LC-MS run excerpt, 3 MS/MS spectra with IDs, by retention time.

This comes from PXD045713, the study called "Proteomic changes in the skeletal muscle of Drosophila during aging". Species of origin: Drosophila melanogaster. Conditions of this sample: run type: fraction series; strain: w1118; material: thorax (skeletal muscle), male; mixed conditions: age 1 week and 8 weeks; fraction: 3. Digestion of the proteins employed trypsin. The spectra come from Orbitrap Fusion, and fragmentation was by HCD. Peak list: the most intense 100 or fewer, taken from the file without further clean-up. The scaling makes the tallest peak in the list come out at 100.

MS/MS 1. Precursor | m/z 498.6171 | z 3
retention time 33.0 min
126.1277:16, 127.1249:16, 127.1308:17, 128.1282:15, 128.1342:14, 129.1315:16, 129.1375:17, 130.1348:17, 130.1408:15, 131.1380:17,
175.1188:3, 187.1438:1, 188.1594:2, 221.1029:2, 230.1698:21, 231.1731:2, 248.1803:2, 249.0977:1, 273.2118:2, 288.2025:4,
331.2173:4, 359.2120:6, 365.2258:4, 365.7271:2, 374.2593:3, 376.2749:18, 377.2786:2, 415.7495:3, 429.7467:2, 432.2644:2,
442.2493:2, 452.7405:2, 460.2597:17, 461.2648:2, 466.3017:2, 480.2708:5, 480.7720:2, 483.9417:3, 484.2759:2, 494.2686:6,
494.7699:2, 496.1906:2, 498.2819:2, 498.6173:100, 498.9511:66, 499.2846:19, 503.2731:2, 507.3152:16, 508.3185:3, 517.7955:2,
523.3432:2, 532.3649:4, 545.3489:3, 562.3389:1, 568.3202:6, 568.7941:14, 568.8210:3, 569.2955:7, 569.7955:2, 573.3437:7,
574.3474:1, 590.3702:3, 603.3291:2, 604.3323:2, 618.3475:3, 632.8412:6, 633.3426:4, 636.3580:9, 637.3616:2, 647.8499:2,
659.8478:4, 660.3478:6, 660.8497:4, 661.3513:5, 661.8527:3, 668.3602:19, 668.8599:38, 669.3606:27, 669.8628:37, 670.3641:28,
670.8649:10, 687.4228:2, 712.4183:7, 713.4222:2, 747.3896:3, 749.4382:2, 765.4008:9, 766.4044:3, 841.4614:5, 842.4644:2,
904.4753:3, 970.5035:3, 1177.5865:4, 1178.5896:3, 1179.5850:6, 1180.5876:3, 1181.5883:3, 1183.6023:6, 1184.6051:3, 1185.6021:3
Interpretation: (tmt)-ETIREEMK(tmt)
P(correct): 99%
Competing matches: nothing close
Error: -2.0 ppm
Peak identities: 126.1277 [reporter], 127.1249 [reporter], 127.1308 [reporter], 128.1282 [reporter], 128.1342 [reporter], 129.1315 [reporter], 129.1375 [reporter], 130.1348 [reporter], 130.1408 [reporter], 131.1380 [reporter], 230.1698 [whole tag], 231.1731 [whole tag isotope], 331.2173 [a1+], 359.2120 [b1+], 365.2258 [b4++], 365.7271 [b4++ isotope], 376.2749 [y1+], 377.2786 [y1+ isotope], 429.7467 [b5++], 432.2644 [a2+], 442.2493 [b2-H2O+], 452.7405 [y5-NH3++], 460.2597 [b2+], 461.2648 [b2+ isotope], 494.2686 [b6++], 494.7699 [b6++ isotope], 498.6173 [precursor+++], 498.9511 [precursor+++ isotope], 499.2846 [precursor+++ 2nd isotope], 507.3152 [y2+], 508.3185 [y2+ isotope], 517.7955 [y6++], 545.3489 [a3+], 568.3202 [y7++], 568.8210 [y7++ isotope], 573.3437 [b3+], 574.3474 [b3+ isotope], 618.3475 [y3-H2O+], 636.3580 [y3+], 637.3616 [y3+ isotope], 712.4183 [b4-NH3+], 713.4222 [b4-NH3+ isotope], 747.3896 [y4-H2O+], 765.4008 [y4+], 766.4044 [y4+ isotope], 841.4614 [b5-NH3+], 842.4644 [b5-NH3+ isotope], 904.4753 [y5-NH3+], 970.5035 [b6-NH3+]

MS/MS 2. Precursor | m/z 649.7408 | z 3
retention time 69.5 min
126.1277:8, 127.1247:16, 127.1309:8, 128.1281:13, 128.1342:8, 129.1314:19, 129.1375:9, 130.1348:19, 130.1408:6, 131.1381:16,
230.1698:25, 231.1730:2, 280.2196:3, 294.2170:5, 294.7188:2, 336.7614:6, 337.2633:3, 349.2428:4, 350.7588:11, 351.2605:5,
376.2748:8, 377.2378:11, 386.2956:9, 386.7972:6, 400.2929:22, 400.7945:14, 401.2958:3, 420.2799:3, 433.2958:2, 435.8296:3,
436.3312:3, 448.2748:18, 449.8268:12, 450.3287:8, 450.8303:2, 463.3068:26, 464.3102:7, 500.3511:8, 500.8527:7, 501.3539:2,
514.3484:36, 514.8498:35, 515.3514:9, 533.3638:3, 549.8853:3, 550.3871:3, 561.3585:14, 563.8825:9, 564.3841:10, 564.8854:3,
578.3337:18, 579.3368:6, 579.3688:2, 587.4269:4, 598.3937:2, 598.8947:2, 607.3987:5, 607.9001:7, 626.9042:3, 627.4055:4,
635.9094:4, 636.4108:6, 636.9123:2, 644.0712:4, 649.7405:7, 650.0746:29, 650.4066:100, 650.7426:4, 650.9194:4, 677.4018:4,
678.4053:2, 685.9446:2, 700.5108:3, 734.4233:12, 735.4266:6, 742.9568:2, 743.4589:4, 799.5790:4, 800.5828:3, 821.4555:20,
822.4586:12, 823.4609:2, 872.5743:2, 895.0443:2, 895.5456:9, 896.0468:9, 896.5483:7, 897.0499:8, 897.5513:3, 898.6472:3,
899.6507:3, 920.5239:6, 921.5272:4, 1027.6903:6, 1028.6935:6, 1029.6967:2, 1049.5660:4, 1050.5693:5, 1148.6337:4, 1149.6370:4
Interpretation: (tmt)-K(tmt)LVVEVSGVDSK(tmt)
P(correct): 99%
Competing matches: nothing close
Error: -0.8 ppm
Peak identities: 126.1277 [reporter], 127.1247 [reporter], 127.1309 [reporter], 128.1281 [reporter], 128.1342 [reporter], 129.1314 [reporter], 129.1375 [reporter], 130.1348 [reporter], 130.1408 [reporter], 131.1381 [reporter], 230.1698 [whole tag], 231.1730 [whole tag isotope], 294.2170 [b1++], 294.7188 [b1++ isotope], 350.7588 [b2++], 351.2605 [b2++ isotope], 376.2748 [y1+], 400.2929 [b3++], 400.7945 [b3++ isotope], 401.2958 [b3++ 2nd isotope], 449.8268 [b4++], 450.3287 [b4++ isotope], 450.8303 [b4++ 2nd isotope], 463.3068 [y2+], 464.3102 [y2+ isotope], 514.3484 [b5++], 514.8498 [b5++ isotope], 515.3514 [b5++ 2nd isotope], 563.8825 [b6++], 564.3841 [b6++ isotope], 564.8854 [b6++ 2nd isotope], 578.3337 [y3+], 579.3368 [y3+ isotope], 587.4269 [b1+], 598.3937 [b7-H2O++], 598.8947 [b7-H2O++ isotope], 607.3987 [b7++], 607.9001 [b7++ isotope], 626.9042 [b8-H2O++], 627.4055 [b8-H2O++ isotope], 635.9094 [b8++], 649.7405 [precursor+++], 677.4018 [y4+], 678.4053 [y4+ isotope], 700.5108 [b2+], 734.4233 [y5+], 735.4266 [y5+ isotope], 742.9568 [b10++], 799.5790 [b3+], 800.5828 [b3+ isotope], 821.4555 [y6+], 822.4586 [y6+ isotope], 823.4609 [y6+ 2nd isotope], 898.6472 [b4+], 899.6507 [b4+ isotope], 920.5239 [y7+], 921.5272 [y7+ isotope], 1027.6903 [b5+], 1028.6935 [b5+ isotope], 1029.6967 [b5+ 2nd isotope], 1049.5660 [y8+], 1050.5693 [y8+ isotope], 1148.6337 [y9+], 1149.6370 [y9+ isotope]

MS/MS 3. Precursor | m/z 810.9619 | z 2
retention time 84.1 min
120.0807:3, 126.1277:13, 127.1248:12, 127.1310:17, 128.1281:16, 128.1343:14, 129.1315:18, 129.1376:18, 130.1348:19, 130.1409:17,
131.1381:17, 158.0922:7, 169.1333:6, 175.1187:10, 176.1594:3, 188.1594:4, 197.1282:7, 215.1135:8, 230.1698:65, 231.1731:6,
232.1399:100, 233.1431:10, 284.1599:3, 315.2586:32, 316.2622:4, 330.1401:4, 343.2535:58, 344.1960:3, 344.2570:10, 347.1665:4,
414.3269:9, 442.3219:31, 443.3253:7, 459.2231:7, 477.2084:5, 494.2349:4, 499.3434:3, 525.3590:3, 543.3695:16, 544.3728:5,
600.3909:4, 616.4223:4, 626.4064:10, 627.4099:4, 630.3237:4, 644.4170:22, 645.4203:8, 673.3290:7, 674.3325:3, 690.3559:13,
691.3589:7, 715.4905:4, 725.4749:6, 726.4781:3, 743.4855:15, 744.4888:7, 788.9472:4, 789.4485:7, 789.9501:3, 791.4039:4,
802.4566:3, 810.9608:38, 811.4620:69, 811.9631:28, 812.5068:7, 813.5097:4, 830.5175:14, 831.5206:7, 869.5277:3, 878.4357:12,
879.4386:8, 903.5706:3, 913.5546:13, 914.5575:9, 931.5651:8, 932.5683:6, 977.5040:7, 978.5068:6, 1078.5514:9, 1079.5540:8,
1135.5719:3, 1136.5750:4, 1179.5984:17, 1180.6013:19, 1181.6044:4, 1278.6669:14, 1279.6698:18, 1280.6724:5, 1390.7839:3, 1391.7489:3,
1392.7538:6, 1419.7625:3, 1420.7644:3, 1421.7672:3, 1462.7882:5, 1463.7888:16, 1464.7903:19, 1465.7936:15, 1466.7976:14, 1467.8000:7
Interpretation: (tmt)-LVTTVSTPVFDGR
P(correct): 99%
Competing matches: nothing close
Error: +0.4 ppm
Peak identities: 120.0807 [immonium F], 126.1277 [reporter], 127.1248 [reporter], 127.1310 [reporter], 128.1281 [reporter], 128.1343 [reporter], 129.1315 [reporter], 129.1376 [reporter], 130.1348 [reporter], 130.1409 [reporter], 131.1381 [reporter], 158.0922 [y1-NH3+], 169.1333 [PV-CO internal], 175.1187 [y1+], 197.1282 [PV internal], 215.1135 [y2-NH3+], 230.1698 [whole tag], 231.1731 [whole tag isotope], 232.1399 [y2+], 233.1431 [y2+ isotope], 315.2586 [a1+], 316.2622 [a1+ isotope], 330.1401 [y3-NH3+], 343.2535 [b1+], 344.1960 [PVF internal], 344.2570 [b1+ isotope], 347.1665 [y3+], 414.3269 [a2+], 442.3219 [b2+], 443.3253 [b2+ isotope], 459.2231 [PVFD internal], 477.2084 [y4-NH3+], 494.2349 [y4+], 525.3590 [b3-H2O+], 543.3695 [b3+], 544.3728 [b3+ isotope], 616.4223 [a4+], 626.4064 [b4-H2O+], 627.4099 [b4-H2O+ isotope], 644.4170 [b4+], 645.4203 [b4+ isotope], 673.3290 [y6-NH3+], 674.3325 [y6-NH3+ isotope], 690.3559 [y6+], 691.3589 [y6+ isotope], 715.4905 [a5+], 725.4749 [b5-H2O+], 726.4781 [b5-H2O+ isotope], 743.4855 [b5+], 744.4888 [b5+ isotope], 791.4039 [y7+], 810.9608 [precursor++], 811.4620 [precursor++ isotope], 811.9631 [precursor++ 2nd isotope], 830.5175 [b6+], 831.5206 [b6+ isotope], 878.4357 [y8+], 879.4386 [y8+ isotope], 903.5706 [a7+], 913.5546 [b7-H2O+], 914.5575 [b7-H2O+ isotope], 931.5651 [b7+], 932.5683 [b7+ isotope], 977.5040 [y9+], 978.5068 [y9+ isotope], 1078.5514 [y10+], 1079.5540 [y10+ isotope], 1179.5984 [y11+], 1180.6013 [y11+ isotope], 1181.6044 [y11+ 2nd isotope], 1278.6669 [y12+], 1279.6698 [y12+ isotope], 1280.6724 [y12+ 2nd isotope]